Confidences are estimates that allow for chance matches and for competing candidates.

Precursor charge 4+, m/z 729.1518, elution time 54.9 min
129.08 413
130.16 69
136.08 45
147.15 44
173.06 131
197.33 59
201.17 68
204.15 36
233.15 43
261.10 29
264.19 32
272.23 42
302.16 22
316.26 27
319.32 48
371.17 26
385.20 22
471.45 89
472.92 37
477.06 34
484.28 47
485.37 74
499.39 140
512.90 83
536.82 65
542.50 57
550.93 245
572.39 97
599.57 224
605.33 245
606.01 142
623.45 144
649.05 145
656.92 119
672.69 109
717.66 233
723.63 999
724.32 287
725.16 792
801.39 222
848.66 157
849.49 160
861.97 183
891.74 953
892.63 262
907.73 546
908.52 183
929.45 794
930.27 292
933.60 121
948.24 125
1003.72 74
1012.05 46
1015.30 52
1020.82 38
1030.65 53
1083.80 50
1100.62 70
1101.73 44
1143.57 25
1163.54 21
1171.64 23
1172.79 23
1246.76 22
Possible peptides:
- KIELDRTIMPDGTVVTTVTTVQSRPR (almost certain)
PTMs: none; Formula: C124H217N37O41S; Error: +0.9 ppm; Explained intensity: 41%; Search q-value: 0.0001; Neutral mass: 2912.578 Da; Residues the ladder does not order: D5-I8, P10-D11, G12-V15, T16-V18, T19-R24, P25-R26
Assignments:
272.23: y2
472.92: y8²⁺
623.45: y11²⁺
801.39: y15²⁺
907.73: y17²⁺
605.33: y17³⁺
649.05: y18³⁺
848.66: y23³⁺
891.74: y24³⁺
929.45: y25³⁺
371.17: b3
484.28: b4
1100.62: b9
550.93: b9²⁺
656.92: b11²⁺
724.32: y6-H2O
1101.73: b9 iso1

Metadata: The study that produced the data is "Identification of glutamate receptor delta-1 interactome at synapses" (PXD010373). The sample was obtained from Mus musculus. Sample details: strain: Swiss; material: brain synaptic membrane fraction; time: postnatal day 15; extract: immunoprecipitation, on-bead tryptic digest. Cleavage enzyme: trypsin. Instrument used: Orbitrap Fusion Lumos. Fragmentation used: HCD. Low-resolution MS/MS; allow 0.5 m/z on fragment masses.